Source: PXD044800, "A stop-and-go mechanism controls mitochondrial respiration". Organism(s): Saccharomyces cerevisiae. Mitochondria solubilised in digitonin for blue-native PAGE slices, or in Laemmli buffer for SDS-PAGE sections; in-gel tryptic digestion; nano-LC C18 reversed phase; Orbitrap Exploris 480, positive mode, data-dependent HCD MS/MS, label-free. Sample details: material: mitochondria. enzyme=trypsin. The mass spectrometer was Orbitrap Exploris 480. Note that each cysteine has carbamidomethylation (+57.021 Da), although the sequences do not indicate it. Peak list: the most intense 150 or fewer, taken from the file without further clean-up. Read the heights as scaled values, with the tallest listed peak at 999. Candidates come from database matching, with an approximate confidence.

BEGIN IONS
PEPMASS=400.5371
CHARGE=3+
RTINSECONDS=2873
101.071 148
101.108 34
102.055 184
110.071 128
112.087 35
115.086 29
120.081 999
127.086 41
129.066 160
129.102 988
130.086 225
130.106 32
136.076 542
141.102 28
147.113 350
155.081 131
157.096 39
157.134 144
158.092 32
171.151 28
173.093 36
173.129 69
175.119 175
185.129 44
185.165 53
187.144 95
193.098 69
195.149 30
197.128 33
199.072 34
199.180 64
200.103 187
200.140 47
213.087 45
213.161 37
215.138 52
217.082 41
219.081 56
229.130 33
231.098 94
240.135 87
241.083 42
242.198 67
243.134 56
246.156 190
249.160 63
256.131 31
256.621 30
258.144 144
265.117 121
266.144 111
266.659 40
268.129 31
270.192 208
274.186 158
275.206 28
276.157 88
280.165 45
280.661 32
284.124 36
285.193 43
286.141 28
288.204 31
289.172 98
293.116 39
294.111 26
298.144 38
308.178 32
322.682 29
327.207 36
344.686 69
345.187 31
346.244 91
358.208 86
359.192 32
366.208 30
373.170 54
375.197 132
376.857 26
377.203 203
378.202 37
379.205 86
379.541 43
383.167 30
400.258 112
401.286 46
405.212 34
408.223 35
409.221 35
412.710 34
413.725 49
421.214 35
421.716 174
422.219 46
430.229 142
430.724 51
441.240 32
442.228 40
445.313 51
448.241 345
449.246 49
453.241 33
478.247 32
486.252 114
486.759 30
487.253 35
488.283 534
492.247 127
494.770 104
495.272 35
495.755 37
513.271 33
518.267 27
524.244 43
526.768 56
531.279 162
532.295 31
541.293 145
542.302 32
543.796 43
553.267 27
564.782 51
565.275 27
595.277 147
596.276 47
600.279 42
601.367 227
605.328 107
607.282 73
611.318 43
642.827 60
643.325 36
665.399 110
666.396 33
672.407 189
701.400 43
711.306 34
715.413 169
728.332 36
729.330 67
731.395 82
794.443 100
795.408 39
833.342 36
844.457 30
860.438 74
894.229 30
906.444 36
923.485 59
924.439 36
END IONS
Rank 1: FKESLM[+15.9949]ATEK (near certain, 99%)
Molecular formula: C52H86N12O18S
Error: -0.8 ppm
Bond coverage: 8 of 9
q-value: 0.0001
Protein match: Cytochrome c oxidase subunit 13, mitochondrial (COX13, P32799)
Residues: 33-42
Taxon: Saccharomyces cerevisiae
Measured neutral mass: 1198.589 Da
Identified fragments: 101.108: immonium K, 102.055: immonium E, 120.081: immonium F, 129.102: y1-H2O, 130.086: y1-NH3, 130.106: y1-H2O M+1, 147.113: y1, 258.144: y2-H2O, 266.144: y5-CH4SO++, 276.157: y2, 298.144: y5++, 359.192: y3-H2O, 377.203: y3, 379.205: p-CH4SO+++, 379.541: p-CH4SO+++ M+1, 405.212: b3, 430.229: y4-H2O, 448.241: y4, 449.246: y4 M+1, 492.247: b4, 494.770: y9-CH4SO++, 495.272: y9-CH4SO++ M+1, 526.768: y9++, 531.279: y5-CH4SO, 595.277: y5, 596.276: y5 M+1, 605.328: b5, 731.395: y7-CH4SO, 860.438: y8-CH4SO, 906.444: b8-H2O, 924.439: b8